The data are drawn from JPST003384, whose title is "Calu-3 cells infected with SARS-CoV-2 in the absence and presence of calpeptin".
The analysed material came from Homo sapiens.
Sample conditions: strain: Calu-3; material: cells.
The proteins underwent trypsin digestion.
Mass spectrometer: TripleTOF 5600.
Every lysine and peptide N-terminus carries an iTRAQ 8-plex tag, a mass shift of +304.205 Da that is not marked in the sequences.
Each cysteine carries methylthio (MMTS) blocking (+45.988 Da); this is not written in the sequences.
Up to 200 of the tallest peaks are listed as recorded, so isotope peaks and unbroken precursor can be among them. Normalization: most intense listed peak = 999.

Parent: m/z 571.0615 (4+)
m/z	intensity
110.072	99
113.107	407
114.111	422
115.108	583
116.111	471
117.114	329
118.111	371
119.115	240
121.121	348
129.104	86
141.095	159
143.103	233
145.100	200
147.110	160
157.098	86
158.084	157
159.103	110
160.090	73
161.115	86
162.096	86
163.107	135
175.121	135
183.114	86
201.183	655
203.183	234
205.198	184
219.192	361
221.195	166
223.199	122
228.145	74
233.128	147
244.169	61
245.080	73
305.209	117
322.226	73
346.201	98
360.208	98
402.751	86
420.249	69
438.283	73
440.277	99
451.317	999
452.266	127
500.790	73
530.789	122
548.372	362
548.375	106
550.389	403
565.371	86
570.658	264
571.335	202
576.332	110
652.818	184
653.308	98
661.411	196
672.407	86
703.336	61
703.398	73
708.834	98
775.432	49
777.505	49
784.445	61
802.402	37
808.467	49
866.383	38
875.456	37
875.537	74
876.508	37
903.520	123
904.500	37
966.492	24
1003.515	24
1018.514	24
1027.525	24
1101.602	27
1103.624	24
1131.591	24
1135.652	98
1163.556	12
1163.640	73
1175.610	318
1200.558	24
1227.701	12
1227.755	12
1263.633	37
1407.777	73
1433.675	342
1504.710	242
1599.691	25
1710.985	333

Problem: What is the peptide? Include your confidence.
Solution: RDIQENDEEAVQVK (firm, 99%)

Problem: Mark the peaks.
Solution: 451.317 is y1, 550.389 is y2, 777.505 is y4, 576.332 is b2, 530.789 is b6++, 1175.610 is b7, 652.818 is b8++, 1433.675 is b9, 1504.710 is b10, 802.402 is b11++, 661.411 is y3-NH3, 672.407 is b3-NH3, 708.834 is b9-NH3++, 113.107 is reporter, 114.111 is reporter, 115.108 is reporter, 116.111 is reporter, 117.114 is reporter, 118.111 is reporter, 119.115 is reporter, 121.121 is reporter

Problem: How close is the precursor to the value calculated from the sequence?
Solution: theoretical_mz=571.0616; error=-0.1 ppm.

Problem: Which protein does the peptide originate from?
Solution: 26S proteasome non-ATPase regulatory subunit 11 (PSMD11, O00231), residues 33 to 46.

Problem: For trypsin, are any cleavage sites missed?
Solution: After R1; 1 in total.

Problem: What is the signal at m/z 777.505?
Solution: m/z 777.505 is assigned as y4, that is, the last 4 residues (VQVK), charge 1+.